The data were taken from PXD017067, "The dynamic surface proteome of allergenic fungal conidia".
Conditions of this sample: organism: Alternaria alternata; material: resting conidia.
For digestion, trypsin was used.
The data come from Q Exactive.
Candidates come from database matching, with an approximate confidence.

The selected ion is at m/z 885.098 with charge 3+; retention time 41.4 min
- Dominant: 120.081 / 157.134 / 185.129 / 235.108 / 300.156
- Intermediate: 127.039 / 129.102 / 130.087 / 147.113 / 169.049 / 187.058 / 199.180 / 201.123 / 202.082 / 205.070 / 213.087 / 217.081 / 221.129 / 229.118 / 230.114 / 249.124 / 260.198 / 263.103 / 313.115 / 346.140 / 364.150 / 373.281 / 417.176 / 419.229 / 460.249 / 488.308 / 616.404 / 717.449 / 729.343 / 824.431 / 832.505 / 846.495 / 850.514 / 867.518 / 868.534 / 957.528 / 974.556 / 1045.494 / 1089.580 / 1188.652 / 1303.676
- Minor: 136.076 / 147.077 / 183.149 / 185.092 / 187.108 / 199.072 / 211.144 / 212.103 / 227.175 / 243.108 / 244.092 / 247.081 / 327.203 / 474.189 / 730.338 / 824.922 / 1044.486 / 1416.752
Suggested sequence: ALDFTQNSESGSLDVDQETKDLLK (99%)
Mods: none; Theoretical neutral mass: 2652.2766 Da; Intensity explained: 74%; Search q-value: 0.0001; Protein match: Ribosomal protein S17e (AA0117_g1326, A0A177DY93); Protein positions: 90-113; Observed mass: 2652.272 Da; Residues whose order the peaks leave open: A1-L2, F4-E9, S10-S12
Peak annotations:
| m/z | ion |
|---|---|
| 147.113 | y1 |
| 260.198 | y2 |
| 373.281 | y3 |
| 488.308 | y4 |
| 616.404 | y5 |
| 717.449 | y6 |
| 846.495 | y7 |
| 974.556 | y8 |
| 1089.580 | y9 |
| 1188.652 | y10 |
| 1303.676 | y11 |
| 1416.752 | y12 |
| 824.431 | y15++ |
| 185.129 | b2 |
| 300.156 | b3 |
| 129.102 | y1-H2O |
| 130.087 | y1-NH3 |
| 957.528 | y8-NH3 |
| 157.134 | a2 |
| 199.072 | internal-SE-H2O |
| 199.180 | internal-LL-CO |
| 201.123 | internal-SL |
| 202.082 | internal-NS |
| 212.103 | internal-TQ-H2O |
| 217.081 | internal-SE |
| 221.129 | internal-FT-CO |
| 227.175 | internal-LL |
| 229.118 | internal-LD |
| 230.114 | internal-TQ |
| 235.108 | internal-DF-CO |
| 243.108 | internal-QN |
| 244.092 | internal-DQ |
| 249.124 | internal-FT |
| 263.103 | internal-DF |
| 346.140 | internal-DFT-H2O |
| 364.150 | internal-DFT |
| 120.081 | Imm-F |